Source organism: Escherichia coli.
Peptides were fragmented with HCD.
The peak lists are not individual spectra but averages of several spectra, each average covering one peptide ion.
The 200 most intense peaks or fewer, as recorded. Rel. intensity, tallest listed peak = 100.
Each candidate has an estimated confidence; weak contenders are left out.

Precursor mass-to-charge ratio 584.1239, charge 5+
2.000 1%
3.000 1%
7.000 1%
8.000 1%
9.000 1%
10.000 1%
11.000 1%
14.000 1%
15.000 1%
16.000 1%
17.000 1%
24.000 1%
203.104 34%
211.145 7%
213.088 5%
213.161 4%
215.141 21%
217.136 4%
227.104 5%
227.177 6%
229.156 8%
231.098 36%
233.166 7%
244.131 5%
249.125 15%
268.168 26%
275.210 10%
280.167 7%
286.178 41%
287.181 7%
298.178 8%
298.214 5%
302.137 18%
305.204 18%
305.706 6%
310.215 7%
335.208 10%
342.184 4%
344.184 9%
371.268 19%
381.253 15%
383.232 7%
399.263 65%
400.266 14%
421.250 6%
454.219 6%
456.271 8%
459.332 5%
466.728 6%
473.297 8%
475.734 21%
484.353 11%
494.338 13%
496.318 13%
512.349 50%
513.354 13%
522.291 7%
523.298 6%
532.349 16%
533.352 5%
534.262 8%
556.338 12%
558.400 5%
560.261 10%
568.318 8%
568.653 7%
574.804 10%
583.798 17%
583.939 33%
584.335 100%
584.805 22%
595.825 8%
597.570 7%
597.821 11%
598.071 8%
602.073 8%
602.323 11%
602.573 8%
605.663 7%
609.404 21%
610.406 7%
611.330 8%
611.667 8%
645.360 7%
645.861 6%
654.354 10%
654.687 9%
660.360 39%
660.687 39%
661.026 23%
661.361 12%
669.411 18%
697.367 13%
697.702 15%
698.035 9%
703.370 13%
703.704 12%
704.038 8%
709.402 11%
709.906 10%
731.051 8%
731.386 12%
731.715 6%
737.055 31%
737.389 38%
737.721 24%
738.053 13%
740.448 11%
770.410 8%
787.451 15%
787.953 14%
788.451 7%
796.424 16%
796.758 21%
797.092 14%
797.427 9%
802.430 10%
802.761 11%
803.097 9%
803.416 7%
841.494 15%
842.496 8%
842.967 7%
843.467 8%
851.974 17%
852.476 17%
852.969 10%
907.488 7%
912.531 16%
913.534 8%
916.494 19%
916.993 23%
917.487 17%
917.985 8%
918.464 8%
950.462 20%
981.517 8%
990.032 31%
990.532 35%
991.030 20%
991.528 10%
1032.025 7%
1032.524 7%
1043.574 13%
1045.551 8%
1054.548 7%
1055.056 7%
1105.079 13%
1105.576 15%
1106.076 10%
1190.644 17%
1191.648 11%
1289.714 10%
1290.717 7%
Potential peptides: {"ITAILPVTEFEEGVKVFMATAHGTVKK": "near certain, 99%"}
Formula: C134H218N32O38S
Theoretical neutral mass: 2915.5831 Da
Intensity explained: 67%
Bonds covered: 21 of 26
Residues whose order the peaks leave open: I1-T2, G13-V14, G23-V25
Fragment annotation: 203.104 -> internal-TE-CO | 211.145 -> internal-LP | 213.088 -> internal-TE-H2O | 215.141 -> b2 | 227.177 -> internal-IL | 231.098 -> internal-TE | 244.131 -> internal-ATA | 268.168 -> b3-H2O | 275.210 -> y2 | 280.167 -> internal-PVT-H2O | 286.178 -> b3 | 287.181 -> b3 isotope | 298.178 -> internal-PVT | 298.214 -> internal-AIL | 310.215 -> internal-LPV | 335.208 -> y6 2+ | 371.268 -> a4 | 381.253 -> b4-H2O | 399.263 -> b4 | 400.266 -> b4 isotope | 421.250 -> y8 2+ | 484.353 -> a5 | 494.338 -> b5-H2O | 512.349 -> b5 | 513.354 -> b5 isotope | 522.291 -> y10 2+ | 532.349 -> y5 | 533.352 -> y5 isotope | 568.318 -> y16 3+ | 568.653 -> y16 3+ isotope | 595.825 -> y11 2+ | 609.404 -> b6 | 610.406 -> b6 isotope | 611.330 -> y17 3+ | 611.667 -> y17 3+ isotope | 645.360 -> y12 2+ | 645.861 -> y12 2+ isotope | 660.360 -> y18 3+ | 660.687 -> y18 3+ isotope | 661.026 -> y18 3+ 2nd isotope | 661.361 -> y18 3+ 3rd isotope | 669.411 -> y6 | 703.370 -> y19 3+ | 703.704 -> y19 3+ isotope | 704.038 -> y19 3+ 2nd isotope | 709.402 -> y13 2+ | 709.906 -> y13 2+ isotope | 737.055 -> y20 3+ | 737.389 -> y20 3+ isotope | 737.721 -> y20 3+ 2nd isotope | 738.053 -> y20 3+ 3rd isotope | 740.448 -> y7 | 787.451 -> y15 2+ | 787.953 -> y15 2+ isotope | 788.451 -> y15 2+ 2nd isotope | 802.430 -> y22 3+ | 802.761 -> y22 3+ isotope | 803.097 -> y22 3+ 2nd isotope | 841.494 -> y8 | 842.496 -> y8 isotope | 842.967 -> y16-H2O 2+ | 843.467 -> y16-NH3 2+ | 851.974 -> y16 2+ | 852.476 -> y16 2+ isotope | 852.969 -> y16 2+ 2nd isotope | 907.488 -> y17-H2O 2+ | 912.531 -> y9 | 913.534 -> y9 isotope | 916.494 -> y17 2+ | 916.993 -> y17 2+ isotope | 917.487 -> y17 2+ 2nd isotope | 917.985 -> y17 2+ 3rd isotope | 981.517 -> y18-NH3 2+ | 990.032 -> y18 2+ | 990.532 -> y18 2+ isotope | 991.030 -> y18 2+ 2nd isotope | 991.528 -> y18 2+ 3rd isotope | 1043.574 -> y10 | 1045.551 -> y19-H2O 2+ | 1054.548 -> y19 2+ | 1055.056 -> y19 2+ isotope | 1105.079 -> y20 2+ | 1105.576 -> y20 2+ isotope | 1106.076 -> y20 2+ 2nd isotope | 1190.644 -> y11 | 1191.648 -> y11 isotope | 1289.714 -> y12 | 1290.717 -> y12 isotope